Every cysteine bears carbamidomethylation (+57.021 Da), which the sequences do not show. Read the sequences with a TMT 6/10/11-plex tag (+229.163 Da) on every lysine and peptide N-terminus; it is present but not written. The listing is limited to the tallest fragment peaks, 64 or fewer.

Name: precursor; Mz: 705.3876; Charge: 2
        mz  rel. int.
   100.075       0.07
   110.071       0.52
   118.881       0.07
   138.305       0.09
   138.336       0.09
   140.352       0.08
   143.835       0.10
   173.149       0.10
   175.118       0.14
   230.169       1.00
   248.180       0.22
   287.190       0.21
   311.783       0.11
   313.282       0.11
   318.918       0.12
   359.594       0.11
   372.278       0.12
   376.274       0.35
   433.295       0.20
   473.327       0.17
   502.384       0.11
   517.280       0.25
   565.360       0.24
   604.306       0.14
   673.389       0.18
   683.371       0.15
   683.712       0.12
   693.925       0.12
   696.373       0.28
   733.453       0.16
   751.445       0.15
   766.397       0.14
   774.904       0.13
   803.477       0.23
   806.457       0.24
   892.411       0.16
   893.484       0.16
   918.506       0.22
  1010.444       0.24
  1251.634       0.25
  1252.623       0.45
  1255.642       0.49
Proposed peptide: GTESPFEGK (very high, 98%)
Formula: C57[13C]8H102N12[15N]2O20
Mass error: +0.2 ppm
Share of listed intensity explained: 33%
Backbone bonds with an ion: 5 of 8
Assignments: 376.274: y1; 433.295: y2; 806.457: y5; 893.484: y6; 287.190: b1; 517.280: b3; 604.306: b4; 696.373: prec-18^2; 230.169: whole tag

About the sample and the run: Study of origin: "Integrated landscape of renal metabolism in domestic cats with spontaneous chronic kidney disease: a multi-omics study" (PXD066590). Derived from Felis catus. Conditions of this sample: material: kidney cortex. The protein sample was treated with trypsin for digestion. Spectra were acquired on Orbitrap Fusion Lumos.